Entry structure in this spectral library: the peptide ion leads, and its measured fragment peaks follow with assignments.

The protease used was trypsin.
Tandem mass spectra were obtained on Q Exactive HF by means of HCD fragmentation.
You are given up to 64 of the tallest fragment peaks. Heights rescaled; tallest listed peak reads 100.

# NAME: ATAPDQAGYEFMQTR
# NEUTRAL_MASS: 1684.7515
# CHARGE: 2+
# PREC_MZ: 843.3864
m/z, Height, label
101.072, 10, imm Q
114.604, 3, 
136.076, 8, imm Y
141.102, 9, internal AP-28
145.097, 7, a2
155.082, 46, b2-18
169.097, 6, internal AP
172.108, 2, internal QA-28
173.092, 7, b2
175.119, 15, y1
181.097, 9, 
185.092, 12, internal PD-28
198.124, 2, 
200.103, 5, internal QA
213.087, 37, internal PD
226.119, 30, b3-18
230.114, 14, internal QT
244.093, 7, internal DQ
254.114, 6, 
276.167, 13, y2
284.124, 9, internal APD
301.151, 5, 
302.659, 7, 
302.681, 10, 
313.150, 7, 
323.135, 5, 
341.146, 57, internal PDQ
341.169, 2, 
343.125, 4, 
358.173, 2, 
366.177, 2, 
384.188, 6, 
387.198, 3, y3-17
394.173, 4, 
395.156, 2, 
403.161, 2, 
404.225, 19, y3
412.183, 26, internal APDQ
438.197, 5, b5-18
452.177, 2, 
455.225, 2, 
466.194, 2, 
469.205, 2, internal PDQAG
483.218, 7, 
495.218, 4, 
535.266, 17, y4
549.231, 2, 
566.258, 6, b6-18
606.777, 5, y10-18(2+)
637.294, 5, b7-18
655.305, 3, b7
682.335, 33, y5
713.311, 4, y12-17(2+)
721.823, 19, y12(2+)
757.340, 4, y13(2+)
793.372, 3, y6-18
811.378, 34, y6
974.440, 25, y7
1031.463, 100, y8
1102.500, 54, y9
1213.535, 8, y10-17
1230.562, 14, y10
1345.584, 17, y11
1442.639, 20, y12
$$$$
Chance of being right: 0.99

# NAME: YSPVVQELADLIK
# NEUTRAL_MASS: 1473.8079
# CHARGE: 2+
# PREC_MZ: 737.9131
m/z, Height, label
120.081, 7, 
129.102, 10, y1-18
130.086, 13, y1-17
136.076, 42, imm Y
147.113, 28, y1
157.097, 2, internal SP-28
159.091, 2, 
169.127, 2, 
169.134, 100, internal PV-28
171.149, 2, 
175.087, 2, 
178.086, 11, 
185.092, 3, internal SP
195.077, 2, 
197.129, 88, internal PV
221.129, 2, 
223.108, 33, a2
228.135, 6, internal VQ
249.124, 2, 
251.103, 15, b2
258.109, 2, internal QE
260.197, 12, y2
266.150, 2, internal SPV-18
284.161, 12, internal SPV
296.197, 22, internal PVV
300.155, 5, internal LAD
302.668, 28, 
305.150, 2, 
330.145, 12, b3-18
355.233, 2, 
357.177, 5, internal VQE
371.191, 4, internal QEL
373.281, 10, y3
383.229, 6, internal SPVV
413.240, 2, internal LADL
419.230, 5, a4
424.255, 8, internal PVVQ
447.225, 7, b4
488.307, 10, y4
536.271, 2, 
539.248, 2, 
540.232, 4, 
542.283, 3, 
546.291, 3, b5
553.298, 5, internal PVVQE
557.257, 2, 
559.346, 11, y5
612.866, 6, y11(2+)
656.328, 2, 
666.384, 2, internal PVVQEL
670.339, 2, 
672.430, 16, y6
769.408, 3, 
801.472, 19, y7
852.448, 13, 
911.518, 6, y8-18
912.509, 17, y8-17
929.532, 30, y8
965.530, 7, 
993.559, 2, 
1028.599, 62, y9
1078.604, 2, 
1127.665, 10, y10
1224.719, 14, y11
$$$$
Chance of being right: 0.99

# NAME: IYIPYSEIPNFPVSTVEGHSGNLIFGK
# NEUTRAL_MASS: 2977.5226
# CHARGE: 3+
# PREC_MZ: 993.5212
m/z, Height, label
120.081, 7, imm F
129.102, 4, y1-18
130.087, 3, y1-17
136.076, 28, imm Y
147.113, 5, y1
169.134, 2, internal PV-28
183.150, 2, internal IP-28
186.124, 3, y2-18
197.129, 2, internal PV
204.135, 11, y2
211.144, 3, internal IP
212.103, 21, internal PN
215.139, 3, 
217.082, 4, internal SE
233.128, 27, internal PY-28
239.212, 2, 
249.160, 65, a2
261.124, 20, internal PY
267.207, 2, 
277.155, 100, b2
284.160, 2, internal PVS
302.670, 13, 
330.145, 4, internal PYS-18
330.166, 8, internal SEI
331.175, 3, 
348.155, 13, internal PYS
351.203, 22, y3
359.171, 16, internal PNF
362.135, 2, internal YSE-18
374.207, 4, internal YIP
380.145, 4, internal YSE
390.238, 5, b3
413.182, 3, 
431.192, 3, 
441.177, 5, 
449.205, 5, 
459.188, 15, 
464.289, 5, y4
477.198, 48, internal PYSE
555.294, 4, internal PNFPV
562.288, 18, 
572.271, 7, 
590.283, 31, internal PYSEI
703.367, 3, 
748.433, 3, y7
753.344, 2, 
821.434, 3, y16(2+)
821.932, 4, y16(2+) 13C
835.467, 7, y8
866.431, 3, b7
894.967, 3, y17(2+)
948.447, 4, 
972.524, 3, y9
1000.517, 15, y19(2+)
1029.547, 8, y10
1158.591, 7, y11
1165.579, 3, 
1257.659, 3, y12
1358.699, 3, y13
1445.745, 5, y14
1641.857, 10, y16
1650.823, 3, 
2000.016, 4, y19
2001.028, 6, y19 13C
$$$$
Chance of being right: 0.99

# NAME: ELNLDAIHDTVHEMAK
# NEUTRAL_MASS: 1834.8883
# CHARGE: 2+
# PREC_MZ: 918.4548
m/z, Height, label
110.072, 19, imm H
110.246, 12, 
127.466, 9, 
129.066, 13, 
129.102, 13, y1-18
130.087, 11, y1-17
136.076, 41, 
147.113, 14, y1
151.331, 10, 
184.987, 10, 
200.140, 11, y2-18
203.122, 12, 
214.318, 21, 
214.331, 39, 
215.139, 17, a2
218.150, 11, y2
228.135, 13, 
230.008, 11, 
243.134, 14, b2
257.413, 10, 
262.996, 10, 
278.791, 10, 
302.665, 100, 
302.685, 23, 
339.166, 23, b3-18
349.190, 13, y3
350.856, 10, 
353.494, 11, 
357.176, 22, b3
370.462, 10, 
431.209, 12, 
478.232, 11, y4
823.900, 10, 
949.789, 11, 
1021.492, 12, b9
1067.489, 51, y9
1366.635, 22, y12
$$$$
Chance of being right: 0.99

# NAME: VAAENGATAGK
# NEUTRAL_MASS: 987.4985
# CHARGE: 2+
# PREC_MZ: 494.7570
m/z, Height, label
102.055, 4, imm E
110.071, 3, 
110.400, 3, 
112.051, 49, 
115.087, 12, internal AA-28
120.287, 3, 
129.103, 5, y1-18
130.086, 4, y1-17
139.303, 2, 
143.081, 15, internal AA
143.118, 100, a2
147.113, 3, y1
170.081, 3, 
171.113, 87, b2
173.092, 17, internal AT
197.129, 4, 
201.087, 13, internal AE
204.134, 13, y2
214.241, 4, 
214.256, 7, 
214.266, 5, 
242.150, 13, b3
263.889, 3, 
275.171, 15, y3
302.670, 32, 
376.219, 19, y4
447.256, 4, y5
455.193, 3, 
504.278, 21, y6
618.320, 34, y7
628.282, 3, 
729.352, 4, y8-18
730.336, 4, y8-17
747.362, 17, y8
770.842, 3, 
801.368, 3, y9-17
818.331, 3, 
818.402, 52, y9
889.439, 26, y10
$$$$
Chance of being right: 0.99

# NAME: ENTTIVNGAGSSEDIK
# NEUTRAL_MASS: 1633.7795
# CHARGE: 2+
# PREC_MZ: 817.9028
m/z, Height, label
129.103, 35, y1-18
130.087, 23, y1-17
136.076, 9, 
147.113, 42, y1
159.076, 43, 
159.092, 31, 
169.097, 8, 
173.129, 10, 
186.087, 11, internal GAG
186.124, 8, 
187.072, 89, 
189.124, 26, 
199.072, 9, 
201.124, 13, 
204.135, 63, 
213.998, 31, 
216.099, 10, a2
226.083, 23, b2-18
243.109, 14, internal NGA
244.093, 35, b2
244.108, 8, 
258.109, 40, 
260.197, 24, y2
281.124, 9, 
299.136, 13, 
302.658, 25, 
302.680, 49, 
309.119, 24, 
314.182, 25, 
315.167, 36, 
316.189, 8, internal TTI
327.131, 31, b3-18
332.193, 49, 
345.143, 9, b3
375.222, 9, y3
382.172, 10, 
392.157, 56, 
399.167, 10, 
410.167, 91, 
428.178, 51, b4-18
429.174, 12, 
445.276, 12, 
474.243, 9, 
523.252, 36, 
532.309, 11, 
541.262, 30, b5-18
646.351, 11, 
718.262, 9, 
735.354, 39, y7
790.405, 31, 
806.391, 10, y8
863.411, 55, y9
905.439, 44, 
906.427, 8, 
960.433, 11, y10-17
977.454, 89, y10
1019.474, 56, 
1059.495, 8, y11-17
1076.522, 100, y11
1189.607, 24, y12
1206.552, 7, 
1246.622, 11, 
1263.573, 12, 
1290.646, 8, y13
$$$$
Chance of being right: 0.99